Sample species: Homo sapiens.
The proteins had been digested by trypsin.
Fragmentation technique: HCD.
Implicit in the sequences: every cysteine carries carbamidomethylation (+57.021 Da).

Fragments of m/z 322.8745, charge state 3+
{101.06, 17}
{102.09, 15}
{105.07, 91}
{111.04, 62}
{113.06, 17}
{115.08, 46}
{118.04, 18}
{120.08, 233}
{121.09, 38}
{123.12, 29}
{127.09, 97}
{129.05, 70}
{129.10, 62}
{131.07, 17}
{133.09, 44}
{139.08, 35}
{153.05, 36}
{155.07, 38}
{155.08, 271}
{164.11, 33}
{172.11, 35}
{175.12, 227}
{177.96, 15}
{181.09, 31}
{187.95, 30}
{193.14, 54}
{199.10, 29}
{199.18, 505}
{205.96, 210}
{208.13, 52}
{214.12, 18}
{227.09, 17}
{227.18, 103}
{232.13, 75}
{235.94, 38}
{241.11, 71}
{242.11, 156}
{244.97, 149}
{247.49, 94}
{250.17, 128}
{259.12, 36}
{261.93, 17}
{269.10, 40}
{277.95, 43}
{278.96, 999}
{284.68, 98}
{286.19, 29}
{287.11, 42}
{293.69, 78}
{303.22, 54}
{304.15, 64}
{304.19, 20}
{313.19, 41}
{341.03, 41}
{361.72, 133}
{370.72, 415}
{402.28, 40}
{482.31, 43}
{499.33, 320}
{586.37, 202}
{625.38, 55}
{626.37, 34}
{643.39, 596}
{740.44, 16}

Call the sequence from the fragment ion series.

The precursor at m/z 322.8745, charge 3+, has a neutral mass of 965.602 Da.

y ions in order from the C-terminus, measured from water plus a proton (19.018):
y1 175.12: +156.10 = R
y2 303.22: +128.10 = K
y3 402.28: +99.06 = V
y4 499.33: +97.05 = P
y5 586.37: +87.04 = S
y6 643.39: +57.02 = G
y7 740.44: +97.05 = P
Intact peptide (MH+) less the final y ion: 226.17 = a gap consistent with L/I + L/I

Result: [226.17]PGSPVKR, incomplete where a mass is shown.

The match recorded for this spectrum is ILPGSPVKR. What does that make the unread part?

IL accounts for the 226.17 gap (calc. 226.168).
Total: 965.602 Da calculated, 965.602 Da from the precursor.

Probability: 99%
Peaks accounted for: PG-CO internal (127.09) | PG internal (155.08) | y1 (175.12) | a2 (199.18) | b2 (227.18) | PGS internal (242.11) | y7+++ (247.49) | y4++ (250.17) | y5-H2O++ (284.68) | y2-NH3 (286.19) | y5++ (293.69) | y2 (303.22) | y6-H2O++ (313.19) | y7-H2O++ (361.72) | y7++ (370.72) | y3 (402.28) | y4-NH3 (482.31) | y4 (499.33) | y5 (586.37) | y6-H2O (625.38) | y6-NH3 (626.37) | y6 (643.39) | y7 (740.44)